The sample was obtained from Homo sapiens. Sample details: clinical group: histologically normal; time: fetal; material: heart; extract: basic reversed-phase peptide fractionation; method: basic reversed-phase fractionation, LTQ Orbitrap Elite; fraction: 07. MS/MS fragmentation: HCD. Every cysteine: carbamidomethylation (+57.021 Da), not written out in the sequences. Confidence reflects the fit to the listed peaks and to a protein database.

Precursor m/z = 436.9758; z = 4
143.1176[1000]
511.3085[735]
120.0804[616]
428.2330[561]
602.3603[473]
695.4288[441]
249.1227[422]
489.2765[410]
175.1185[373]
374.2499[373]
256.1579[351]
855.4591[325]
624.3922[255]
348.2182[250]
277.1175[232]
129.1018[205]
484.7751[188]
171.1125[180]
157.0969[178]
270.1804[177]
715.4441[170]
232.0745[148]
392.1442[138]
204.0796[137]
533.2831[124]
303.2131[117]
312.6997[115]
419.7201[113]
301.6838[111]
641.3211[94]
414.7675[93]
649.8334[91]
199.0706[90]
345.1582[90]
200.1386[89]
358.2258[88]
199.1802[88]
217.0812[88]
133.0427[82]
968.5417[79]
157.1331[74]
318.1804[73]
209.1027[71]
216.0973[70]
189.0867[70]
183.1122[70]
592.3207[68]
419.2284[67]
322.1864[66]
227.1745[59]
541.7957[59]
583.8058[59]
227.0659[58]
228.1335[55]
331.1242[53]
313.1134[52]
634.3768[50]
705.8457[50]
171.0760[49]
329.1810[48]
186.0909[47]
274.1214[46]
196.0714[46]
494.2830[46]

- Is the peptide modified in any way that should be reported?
  None to report.

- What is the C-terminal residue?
  R = arginine.

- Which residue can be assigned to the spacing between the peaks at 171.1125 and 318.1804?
  The separation is 147.0679, consistent with phenylalanine (F) at residue mass 147.0684.

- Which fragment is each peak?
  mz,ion
120.0804,imm. F
133.0427,imm. C(cam)
143.1176,a2
171.1125,b2
175.1185,y1
189.0867,int(DT-CO)
199.0706,int(DT-H2O)
200.1386,int(AK)
204.0796,int(CA-CO)
209.1027,int(HA)
216.0973,int(TN)
217.0812,int(DT)
228.1335,int(NL)
232.0745,int(CA)
249.1227,int(FE-CO)
256.1579,y4^2
274.1214,int(LC)
277.1175,int(FE)
303.2131,y2
312.6997,y5^2
313.1134,int(DTN-H2O)
318.1804,b3
322.1864,int(AIH)
329.1810,int(TNL)
331.1242,int(DTN)
345.1582,int(LCA)
348.2182,y6^2
374.2499,y3
392.1442,int(FED)
419.7201,y7-NH3^2
428.2330,y7^2
484.7751,y8^2
494.2830,y4-NH3
511.3085,y4
533.2831,y9-NH3^2
541.7957,y9^2
583.8058,y10-NH3^2
592.3207,y10^2
624.3922,y5
641.3211,y11-NH3^2
649.8334,y11^2
695.4288,y6
705.8457,y12-NH3^2
855.4591,y7
968.5417,y8

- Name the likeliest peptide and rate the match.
  GLFEDTNLCAIHAKR (confident)

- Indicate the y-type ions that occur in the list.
  y1, y2, y3, y4, y5, y6, y7, y8, y9, y10 and y11.

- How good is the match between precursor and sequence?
  Referenced to the computed m/z of 436.9754, the error is +0.8 ppm.